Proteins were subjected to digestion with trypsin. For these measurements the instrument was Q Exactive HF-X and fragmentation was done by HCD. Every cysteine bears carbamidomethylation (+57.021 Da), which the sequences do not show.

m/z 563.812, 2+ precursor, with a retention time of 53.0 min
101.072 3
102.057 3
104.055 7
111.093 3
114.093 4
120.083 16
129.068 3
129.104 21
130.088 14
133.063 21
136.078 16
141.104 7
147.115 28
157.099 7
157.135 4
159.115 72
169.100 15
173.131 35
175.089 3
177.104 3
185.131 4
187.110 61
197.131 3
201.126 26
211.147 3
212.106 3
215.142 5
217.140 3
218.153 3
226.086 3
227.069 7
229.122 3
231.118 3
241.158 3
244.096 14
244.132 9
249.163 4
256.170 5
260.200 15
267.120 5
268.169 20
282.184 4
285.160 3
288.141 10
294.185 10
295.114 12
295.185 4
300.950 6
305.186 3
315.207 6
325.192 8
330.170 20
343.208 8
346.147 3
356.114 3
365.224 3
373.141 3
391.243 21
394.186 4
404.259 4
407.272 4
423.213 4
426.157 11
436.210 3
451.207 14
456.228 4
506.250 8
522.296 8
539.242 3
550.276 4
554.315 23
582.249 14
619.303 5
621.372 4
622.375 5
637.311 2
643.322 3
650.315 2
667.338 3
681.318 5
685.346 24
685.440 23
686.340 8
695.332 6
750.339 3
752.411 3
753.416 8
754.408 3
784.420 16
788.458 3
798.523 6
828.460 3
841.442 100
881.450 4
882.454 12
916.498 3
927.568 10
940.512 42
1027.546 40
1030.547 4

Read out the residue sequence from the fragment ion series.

At charge 2+, a precursor m/z of 563.812 gives a neutral mass of 1125.609 Da.

In the y series, reading runs from the C-terminus and begins at water plus a proton (19.018):
y1 147.115: +128.097 = K
y2 260.200: +113.085 = L/I
y3 391.243: +131.043 = M
y5 685.346: +294.103 = tentatively F + M(+15.99), or M + Y, order unknown
y6 784.420: +99.074 = V
y7 841.442: +57.022 = G
y8 940.512: +99.070 = V
y9 1027.546: +87.034 = S
Gap from the last y ion to MH+: 99.07 = V

These singly charged ions give only part of the sequence: VSVGV{294.103}MLK. L stands for leucine or isoleucine, which have the same mass.

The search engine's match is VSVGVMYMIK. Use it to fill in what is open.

MY accounts for the 294.103 gap (calc. 294.104).
Peptide mass: 1125.593 Da (calculated).

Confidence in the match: very strong
Peak assignments:
y1	147.115
y2	260.200
y3	391.243
y5	685.346
y6	784.420
y7	841.442
y8	940.512
y9	1027.546
b2	187.110
y1-H2O	129.104
y1-NH3	130.088
b2-H2O	169.100
b3-H2O	268.169
b4-H2O	325.192
a2	159.115
internal-VG	157.099
internal-VM	231.118
internal-SVG	244.132
internal-VGV	256.170
internal-MY-CO	267.120
internal-GVM	288.141
internal-MY	295.114
internal-VMY	394.186
internal-MYM	426.157
internal-GVMY	451.207
internal-MYMI	539.242
imm M	104.055
imm Y	136.078
Apparently also in the isolation window: DQEMVDIFK (2+), giving b2 244.096, y2 294.185, b3 373.141, y3 407.272, y4 522.296, y5 621.372, y6 752.411, y7 881.450